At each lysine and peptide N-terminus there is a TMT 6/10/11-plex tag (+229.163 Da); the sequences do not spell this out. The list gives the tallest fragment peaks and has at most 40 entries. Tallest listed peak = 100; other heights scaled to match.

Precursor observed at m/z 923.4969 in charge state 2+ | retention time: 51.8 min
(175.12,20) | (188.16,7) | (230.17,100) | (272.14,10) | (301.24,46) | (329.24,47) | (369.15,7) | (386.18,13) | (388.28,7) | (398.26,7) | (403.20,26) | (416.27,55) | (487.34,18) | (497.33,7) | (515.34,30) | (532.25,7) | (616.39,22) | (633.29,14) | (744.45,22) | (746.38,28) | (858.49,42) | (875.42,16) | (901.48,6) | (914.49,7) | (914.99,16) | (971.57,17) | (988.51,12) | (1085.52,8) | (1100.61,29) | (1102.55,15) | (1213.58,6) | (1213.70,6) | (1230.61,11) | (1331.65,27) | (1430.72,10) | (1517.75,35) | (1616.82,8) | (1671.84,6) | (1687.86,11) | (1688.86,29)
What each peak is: 175.12 -> y1 +R, 403.20 -> y3 +NN, 532.25 -> y4 +E, 633.29 -> y5 +T, 746.38 -> y6 +I, 875.42 -> y7 +E, 988.51 -> y8 +I, 1102.55 -> y9 +N, 1230.61 -> y10 +Q, 1331.65 -> y11 +T, 1430.72 -> y12 +V, 1517.75 -> y13 +S, 329.24 -> b1 +V, 416.27 -> b2 +S, 515.34 -> b3 +V, 616.39 -> b4 +T, 744.45 -> b5 +Q, 858.49 -> b6 +N, 971.57 -> b7 +I, 1100.61 -> b8 +E, 1213.70 -> b9 +I, 272.14 -> y2-NH3, 386.18 -> y3-NH3, 1085.52 -> y9-NH3, 1213.58 -> y10-NH3, 398.26 -> b2-H2O, 497.33 -> b3-H2O, 301.24 -> a1, 388.28 -> a2, 487.34 -> a3, 914.49 -> prec-H2O++, 914.99 -> prec-NH3++, 230.17 -> whole tag
Top candidate: VSVTQNIEITENNR
Estimated probability: 0.99
Mods: only the fixed ones | Molecular formula: C74[13C]4H133N22[15N]O28 | Cleavages seen: 12 of 13 | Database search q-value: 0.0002 | Neutral mass: 1844.979 Da | Order not fixed by the main ion series: none

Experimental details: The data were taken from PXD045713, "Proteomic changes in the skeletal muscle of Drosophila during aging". The sample originates from Drosophila melanogaster. Conditions of this sample: run type: fraction series; strain: w1118; material: thorax (skeletal muscle), male; mixed conditions: age 1 week and 8 weeks; fraction: 14. The protein sample was treated with trypsin for digestion. Fragmentation: HCD; instrument: Orbitrap Fusion.